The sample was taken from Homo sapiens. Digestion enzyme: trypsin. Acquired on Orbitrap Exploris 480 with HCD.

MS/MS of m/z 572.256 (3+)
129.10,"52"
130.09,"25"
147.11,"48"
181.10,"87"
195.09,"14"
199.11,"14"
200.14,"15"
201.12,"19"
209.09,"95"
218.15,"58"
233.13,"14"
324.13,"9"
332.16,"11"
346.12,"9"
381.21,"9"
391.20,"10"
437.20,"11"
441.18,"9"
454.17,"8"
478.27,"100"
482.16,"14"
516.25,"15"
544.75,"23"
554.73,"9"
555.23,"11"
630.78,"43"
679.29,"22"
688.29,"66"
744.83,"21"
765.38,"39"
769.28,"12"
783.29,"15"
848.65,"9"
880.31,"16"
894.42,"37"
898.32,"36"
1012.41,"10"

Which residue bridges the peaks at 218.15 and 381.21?
They sit 163.06 apart, and that matches tyrosine (Y) (residue mass 163.06).

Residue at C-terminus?
K, that is, lysine.

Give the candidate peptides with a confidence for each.
EPLDGDGHESAEPYAK
Est. probability: 99%

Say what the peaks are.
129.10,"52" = y1-H2O
130.09,"25" = y1-NH3
147.11,"48" = y1
181.10,"87" = n/a
195.09,"14" = int. GH
199.11,"14" = a2
200.14,"15" = y2-H2O
201.12,"19" = y2-NH3
209.09,"95" = b2-H2O
218.15,"58" = y2
233.13,"14" = n/a
324.13,"9" = int. GHE
332.16,"11" = int. PYA
346.12,"9" = n/a
381.21,"9" = y3
391.20,"10" = n/a
437.20,"11" = b4-H2O
441.18,"9" = n/a
454.17,"8" = n/a
478.27,"100" = y4
482.16,"14" = n/a
516.25,"15" = y9^2+
544.75,"23" = y10^2+
554.73,"9" = b11^2+
555.23,"11" = b11^2+ iso1
630.78,"43" = y12^2+
679.29,"22" = y13-H2O^2+
688.29,"66" = y13^2+
744.83,"21" = y14^2+
765.38,"39" = y7
769.28,"12" = n/a
783.29,"15" = n/a
848.65,"9" = n/a
880.31,"16" = n/a
894.42,"37" = y8
898.32,"36" = n/a
1012.41,"10" = n/a

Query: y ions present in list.
y1, y2, y3, y4, y7, y8, y9, y10, y12, y13 and y14.

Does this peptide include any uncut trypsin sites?
None present.

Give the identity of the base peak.
Peak m/z 478.27 -> y4: the last 4 residues (PYAK), charge 1+.